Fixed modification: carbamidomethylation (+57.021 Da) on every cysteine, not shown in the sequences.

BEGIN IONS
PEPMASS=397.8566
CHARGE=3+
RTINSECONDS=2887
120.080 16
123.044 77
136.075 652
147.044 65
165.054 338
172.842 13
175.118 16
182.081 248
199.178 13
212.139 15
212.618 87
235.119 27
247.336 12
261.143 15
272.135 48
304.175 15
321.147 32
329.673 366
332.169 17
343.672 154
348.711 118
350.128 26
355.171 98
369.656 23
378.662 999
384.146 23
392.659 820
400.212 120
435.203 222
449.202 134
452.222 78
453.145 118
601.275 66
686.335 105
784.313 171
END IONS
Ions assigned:
y1 182.081
b2 272.135
b3 453.145
b6 784.313
b6++ 392.659
b7++ 449.202
b3-H3PO4 355.171
b4-H3PO4 452.222
b6-H3PO4 686.335
b6-H3PO4++ 343.672
b6-NH3++ 384.146
b7-H3PO4++ 400.212
internal PH 235.119
internal PPH 332.169
immonium Y 136.075
Best match: DRT(ph)PPHLLY
P(correct): 99%
Modifications: phosphorylation on T3
Calculated mass: 1190.5485 Da
Precursor error: -0.5 ppm
Intensity explained: 53%
Source protein: Putative RNA-binding protein 15B (RBM15B, Q8NDT2)
Position in protein: 530-538
Precursor neutral mass: 1190.548 Da
Order not fixed by the main ion series: D1-R2, P4-H6

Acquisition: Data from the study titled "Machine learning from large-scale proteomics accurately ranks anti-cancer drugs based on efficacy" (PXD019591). Material from Homo sapiens was analysed. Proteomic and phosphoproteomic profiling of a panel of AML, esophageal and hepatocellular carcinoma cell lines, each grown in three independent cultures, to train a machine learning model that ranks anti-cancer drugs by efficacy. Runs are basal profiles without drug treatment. Experimental condition: material: cancer cell line. Digestion of the proteins employed trypsin. The measurements were made on Q Exactive Plus.